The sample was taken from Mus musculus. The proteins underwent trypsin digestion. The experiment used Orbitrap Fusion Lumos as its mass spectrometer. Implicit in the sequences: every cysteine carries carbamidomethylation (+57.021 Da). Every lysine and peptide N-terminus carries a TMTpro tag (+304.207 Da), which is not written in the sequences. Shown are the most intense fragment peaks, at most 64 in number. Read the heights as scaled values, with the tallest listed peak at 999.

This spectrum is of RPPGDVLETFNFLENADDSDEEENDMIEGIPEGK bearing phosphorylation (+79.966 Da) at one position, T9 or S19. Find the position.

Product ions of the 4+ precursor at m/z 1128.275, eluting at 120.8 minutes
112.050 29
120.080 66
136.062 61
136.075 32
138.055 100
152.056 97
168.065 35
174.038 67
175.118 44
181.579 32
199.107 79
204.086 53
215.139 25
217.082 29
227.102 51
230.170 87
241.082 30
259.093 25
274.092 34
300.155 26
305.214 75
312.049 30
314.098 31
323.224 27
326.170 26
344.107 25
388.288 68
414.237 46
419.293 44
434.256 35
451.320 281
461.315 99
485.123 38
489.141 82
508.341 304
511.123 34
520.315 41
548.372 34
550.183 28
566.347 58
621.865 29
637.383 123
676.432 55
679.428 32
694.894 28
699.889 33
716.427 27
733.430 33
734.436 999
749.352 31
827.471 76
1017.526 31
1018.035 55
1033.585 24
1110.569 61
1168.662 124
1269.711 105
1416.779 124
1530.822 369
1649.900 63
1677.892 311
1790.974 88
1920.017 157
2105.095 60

S19 accounts for b_11 at 1530.822, b_12 at 1677.892 and b_14 at 1920.017, which T9 cannot do. The site turns out to be S19: RPPGDVLETFNFLENADDS[+79.9663]DEEENDMIEGIPEGK.

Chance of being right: 99%
Peaks accounted for: 734.436 y_4, 1530.822 b_11, 1677.892 b_12, 508.341 y_2, 451.320 y_1, 1920.017 b_14, 1416.779 b_10, 1168.662 b_8, 637.383 y_3, 1269.711 b_9, 461.315 b_1, 1790.974 b_13, 199.107 int. PE-CO, 827.471 b_5, 305.214 cleaved tag, 120.080 imm(F), 1649.900 a_12, 1110.569 b_17(2+), 2105.095 b_16, 1018.035 b_15(2+) M+1, 227.102 int. PE, 414.237 b_5(2+), 520.315 b_7(2+), 699.889 b_10-H2O(2+), 1017.526 b_15(2+), 241.082 int. EE-H2O, 716.427 y_4-H2O, 300.155 int. IEG, 259.093 int. EE, 1033.585 y_7